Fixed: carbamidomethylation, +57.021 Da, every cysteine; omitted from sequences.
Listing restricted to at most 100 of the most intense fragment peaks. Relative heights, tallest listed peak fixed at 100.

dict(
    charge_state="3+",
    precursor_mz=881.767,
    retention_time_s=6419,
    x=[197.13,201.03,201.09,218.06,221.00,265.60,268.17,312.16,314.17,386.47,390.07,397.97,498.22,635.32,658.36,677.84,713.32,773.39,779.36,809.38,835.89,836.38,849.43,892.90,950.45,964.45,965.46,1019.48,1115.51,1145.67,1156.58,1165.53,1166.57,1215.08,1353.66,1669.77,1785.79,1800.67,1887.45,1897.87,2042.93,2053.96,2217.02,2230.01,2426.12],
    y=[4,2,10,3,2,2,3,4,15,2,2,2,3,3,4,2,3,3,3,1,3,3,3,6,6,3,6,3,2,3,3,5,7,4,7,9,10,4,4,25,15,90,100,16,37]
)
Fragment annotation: y6 = 658.36 | y7 = 773.39 | y11 = 1353.66 | y14 = 1669.77 | y15^2 = 892.90 | y16 = 1897.87 | y18 = 2053.96 | y19 = 2217.02 | b2 = 201.09 | b3 = 314.17
Hits:
* AELLYGVIDNSDFYRNDVAQANR - probable
Chemical formula: C115H175N33O39
Theoretical neutral mass: 2642.2725 Da
Matched intensity: 60%
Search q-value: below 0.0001
Neutral mass: 2642.279 Da
Order taken from the database: A1-E2, G6-V7, N10-D12, F13-N16, V18-R23

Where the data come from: Organism(s): Salmonella enterica subsp. enterica serovar Typhimurium str. 14028S. Conditions of this sample: strain: 14028s (NCTC 12023); genotype: wild type; material: whole cell lysate; treatment: growth temperature 20 °C; medium: LB medium. Proteins were cut into peptides with trypsin. Acquisition instrument: Q Exactive.